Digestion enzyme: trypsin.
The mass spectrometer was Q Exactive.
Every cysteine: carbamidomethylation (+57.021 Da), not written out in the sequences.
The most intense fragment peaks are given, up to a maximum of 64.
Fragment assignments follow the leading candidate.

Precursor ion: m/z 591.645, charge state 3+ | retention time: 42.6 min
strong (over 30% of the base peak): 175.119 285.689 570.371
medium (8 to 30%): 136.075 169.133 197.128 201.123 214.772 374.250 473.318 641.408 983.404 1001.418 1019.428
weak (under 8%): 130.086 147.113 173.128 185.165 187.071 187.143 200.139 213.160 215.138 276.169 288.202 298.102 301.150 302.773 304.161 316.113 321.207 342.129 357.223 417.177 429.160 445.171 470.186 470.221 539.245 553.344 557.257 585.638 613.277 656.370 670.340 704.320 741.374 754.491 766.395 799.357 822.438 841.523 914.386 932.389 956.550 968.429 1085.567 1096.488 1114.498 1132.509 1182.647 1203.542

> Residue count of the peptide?
Residue count: 16.

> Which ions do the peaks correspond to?
int. PV-CO 169.133, int. SL-CO 173.128, y1+ 175.119, b2+ 187.071, int. PV 197.128, int. AK 200.139, int. SL 201.123, int. FK 276.169, y5++ 285.689, b3-H2O+ 298.102, b3+ 316.113, y6++ 321.207, int. PED 342.129, y3-NH3+ 357.223, y3+ 374.250, int. PEDS 429.160, b4-H2O+ 445.171, int. KPED 470.221, y4+ 473.318, y5-NH3+ 553.344, y5+ 570.371, precursor-H2O+++ 585.638, int. PEDSLA 613.277, y6+ 641.408, y7+ 754.491, b7-H2O+ 799.357, y15++ 822.438, y8+ 841.523, b8-H2O+ 914.386, b8+ 932.389, y9+ 956.550, b9-H2O+ 1001.418, b9+ 1019.428, b10-H2O+ 1114.498, b10+ 1132.509, y11+ 1182.647, b11+ 1203.542

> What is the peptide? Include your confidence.
EGEFKPEDSLAPVAKR
Est. probability: 0.99
Not ruled out: n/a

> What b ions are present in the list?
b2, b3, b8, b9, b10 and b11.

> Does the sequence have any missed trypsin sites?
Number missed: 1, directly after K15.